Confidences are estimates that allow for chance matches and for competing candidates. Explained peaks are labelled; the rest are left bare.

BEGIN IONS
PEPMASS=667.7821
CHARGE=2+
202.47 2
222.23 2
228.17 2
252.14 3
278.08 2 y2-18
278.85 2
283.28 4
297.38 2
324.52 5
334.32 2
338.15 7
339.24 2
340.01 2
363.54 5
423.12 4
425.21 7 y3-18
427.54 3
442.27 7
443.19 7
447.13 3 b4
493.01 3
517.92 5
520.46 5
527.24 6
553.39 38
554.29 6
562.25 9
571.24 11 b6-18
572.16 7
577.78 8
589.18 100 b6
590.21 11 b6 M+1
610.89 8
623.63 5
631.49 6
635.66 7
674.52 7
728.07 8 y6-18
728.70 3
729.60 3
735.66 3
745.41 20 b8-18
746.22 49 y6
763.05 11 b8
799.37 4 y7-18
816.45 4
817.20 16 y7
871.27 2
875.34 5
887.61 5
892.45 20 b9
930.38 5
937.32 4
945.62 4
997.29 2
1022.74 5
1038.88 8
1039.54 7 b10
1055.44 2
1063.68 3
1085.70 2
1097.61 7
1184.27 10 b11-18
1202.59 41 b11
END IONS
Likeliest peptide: LAM(+15.99)DAASSEFYN
Assignment confidence: 99%
Molecular formula: C57H83N13O22S; Mass error: +0.0 ppm; Bond coverage: 7 of 11; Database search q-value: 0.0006; Protein: Enolase (eno, P37869); Position in protein: 239-250; Organism: Bacillus subtilis; Measured neutral mass: 1333.550 Da

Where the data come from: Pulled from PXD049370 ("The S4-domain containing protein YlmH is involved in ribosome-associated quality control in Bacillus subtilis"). The sample originates from Bacillus subtilis subsp. subtilis str. 168. Recorded for this sample: strain: 168; material: cells; medium: LB; extract: anti-FLAG affinity pull-down, in-gel tryptic digest. Enzyme: trypsin. Which instrument? Q Exactive Plus. Fragment m/z values are accurate only to about 0.5.